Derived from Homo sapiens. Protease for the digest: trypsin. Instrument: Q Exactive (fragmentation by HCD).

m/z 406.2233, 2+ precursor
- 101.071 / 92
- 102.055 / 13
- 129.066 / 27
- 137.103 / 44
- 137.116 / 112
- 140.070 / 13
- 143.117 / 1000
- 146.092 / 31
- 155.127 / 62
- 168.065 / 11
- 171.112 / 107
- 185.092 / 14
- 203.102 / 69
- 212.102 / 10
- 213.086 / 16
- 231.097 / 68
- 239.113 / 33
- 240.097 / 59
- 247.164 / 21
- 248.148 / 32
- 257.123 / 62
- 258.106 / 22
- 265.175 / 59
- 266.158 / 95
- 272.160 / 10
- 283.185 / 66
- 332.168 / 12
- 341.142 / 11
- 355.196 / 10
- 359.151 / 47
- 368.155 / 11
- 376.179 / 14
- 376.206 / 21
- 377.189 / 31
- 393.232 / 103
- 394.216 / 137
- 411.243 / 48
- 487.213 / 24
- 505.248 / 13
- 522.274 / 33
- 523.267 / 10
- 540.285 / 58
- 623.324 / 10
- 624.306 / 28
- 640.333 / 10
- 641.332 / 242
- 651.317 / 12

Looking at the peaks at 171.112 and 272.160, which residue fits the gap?
The difference is 101.048, which corresponds to threonine (T), residue mass 101.048.

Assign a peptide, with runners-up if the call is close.
GITEQQK[Label:13C(6)15N(2)]
Confidence: confident, 99%

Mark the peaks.
| m/z | ion |
|---|---|
| 143.117 | a2 |
| 641.332 | y5 |
| 394.216 | y3-NH3 |
| 137.116 | y1-H2O |
| 171.112 | b2 |
| 393.232 | y3-H2O |
| 266.158 | y2-NH3 |
| 101.071 | imm. Q |
| 203.102 | internal TE-CO |
| 231.097 | internal TE |
| 283.185 | y2 |
| 257.123 | internal QQ |
| 155.127 | y1 |
| 240.097 | internal EQ-H2O |
| 265.175 | y2-H2O |
| 540.285 | y4 |
| 411.243 | y3 |
| 522.274 | y4-H2O |
| 624.306 | y5-NH3 |
| 487.213 | internal TEQQ |
| 258.106 | internal EQ |
| 213.086 | internal TE-H2O |
| 102.055 | imm. E |
| 272.160 | b3 |
| 623.324 | y5-H2O |

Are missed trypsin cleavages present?
Zero missed sites.

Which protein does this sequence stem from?
X-ray repair cross-complementing protein 5 (XRCC5, P13010), residues 196 to 202.